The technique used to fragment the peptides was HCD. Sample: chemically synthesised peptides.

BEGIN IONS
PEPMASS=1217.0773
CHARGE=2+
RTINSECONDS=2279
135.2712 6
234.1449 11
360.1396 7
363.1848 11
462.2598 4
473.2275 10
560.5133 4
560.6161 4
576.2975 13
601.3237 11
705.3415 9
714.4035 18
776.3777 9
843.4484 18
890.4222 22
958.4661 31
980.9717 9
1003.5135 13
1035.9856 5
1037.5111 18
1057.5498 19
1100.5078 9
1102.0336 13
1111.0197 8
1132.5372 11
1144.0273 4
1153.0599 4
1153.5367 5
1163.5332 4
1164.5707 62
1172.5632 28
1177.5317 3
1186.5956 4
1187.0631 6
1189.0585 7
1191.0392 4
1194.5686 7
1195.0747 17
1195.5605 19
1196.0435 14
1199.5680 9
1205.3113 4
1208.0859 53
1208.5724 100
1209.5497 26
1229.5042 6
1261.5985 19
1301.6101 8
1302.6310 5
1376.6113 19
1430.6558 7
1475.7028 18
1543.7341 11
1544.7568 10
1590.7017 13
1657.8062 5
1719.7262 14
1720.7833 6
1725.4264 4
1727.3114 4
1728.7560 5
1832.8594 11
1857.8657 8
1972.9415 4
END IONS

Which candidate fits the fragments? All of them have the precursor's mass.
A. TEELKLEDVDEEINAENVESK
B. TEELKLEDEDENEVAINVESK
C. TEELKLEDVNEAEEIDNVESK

The answer is TEELKLEDVDEEINAENVESK, option A.

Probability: 99%
Peaks accounted for: 234.1449 y2, 360.1396 b3, 363.1848 y3, 462.2598 y4, 473.2275 b4, 576.2975 y5, 601.3237 b5, 705.3415 y6, 714.4035 b6, 776.3777 y7, 843.4484 b7, 890.4222 y8, 958.4661 b8, 980.9717 y17(2+), 1003.5135 y9, 1035.9856 b18(2+), 1037.5111 y18(2+), 1057.5498 b9, 1100.5078 b19(2+), 1102.0336 y19(2+), 1132.5372 y10, 1144.0273 b20(2+), 1172.5632 b10, 1208.0859 precursor-H2O(2+), 1208.5724 precursor-NH3(2+), 1261.5985 y11, 1301.6101 b11, 1376.6113 y12, 1430.6558 b12, 1475.7028 y13, 1543.7341 b13, 1590.7017 y14, 1657.8062 b14, 1719.7262 y15, 1832.8594 y16, 1857.8657 b16